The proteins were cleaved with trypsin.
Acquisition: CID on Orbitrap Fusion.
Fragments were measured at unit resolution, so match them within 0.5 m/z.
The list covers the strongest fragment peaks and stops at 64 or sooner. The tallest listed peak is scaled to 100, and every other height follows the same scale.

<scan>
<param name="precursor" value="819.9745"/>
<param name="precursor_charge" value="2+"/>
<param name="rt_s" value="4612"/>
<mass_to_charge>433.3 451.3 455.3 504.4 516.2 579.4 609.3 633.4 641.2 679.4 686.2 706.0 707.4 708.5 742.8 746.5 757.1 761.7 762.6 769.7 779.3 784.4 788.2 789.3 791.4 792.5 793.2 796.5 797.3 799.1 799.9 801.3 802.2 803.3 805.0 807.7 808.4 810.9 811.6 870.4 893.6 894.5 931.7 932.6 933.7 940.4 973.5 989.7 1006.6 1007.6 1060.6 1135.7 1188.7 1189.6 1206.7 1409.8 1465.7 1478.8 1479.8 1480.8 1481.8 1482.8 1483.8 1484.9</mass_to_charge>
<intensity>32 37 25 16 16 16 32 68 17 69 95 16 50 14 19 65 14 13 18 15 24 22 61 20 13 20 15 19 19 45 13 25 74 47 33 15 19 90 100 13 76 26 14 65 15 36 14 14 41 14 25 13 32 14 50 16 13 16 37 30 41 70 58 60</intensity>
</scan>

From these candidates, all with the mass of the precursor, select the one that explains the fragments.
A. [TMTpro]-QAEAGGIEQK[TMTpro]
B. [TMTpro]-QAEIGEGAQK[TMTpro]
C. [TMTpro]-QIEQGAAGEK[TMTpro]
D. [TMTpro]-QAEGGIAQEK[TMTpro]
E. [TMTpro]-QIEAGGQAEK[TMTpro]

[TMTpro]-QAEIGEGAQK[TMTpro], listed as B.

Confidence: 99%
Identified fragments: b1 at 433.3; y1 at 451.3; b2 at 504.4; y2 at 579.4; b3 at 633.4; y4 at 707.4; y4 iso1 at 708.5; b4 at 746.5; prec-H2O²⁺ at 810.9; y6 at 893.6; y6 iso1 at 894.5; b6 at 932.6; b6 iso1 at 933.7; b7 or y7-NH3 at 989.7; y7 at 1006.6; y7 iso1 at 1007.6; b8 at 1060.6; y8 at 1135.7; b9 at 1188.7; y9 at 1206.7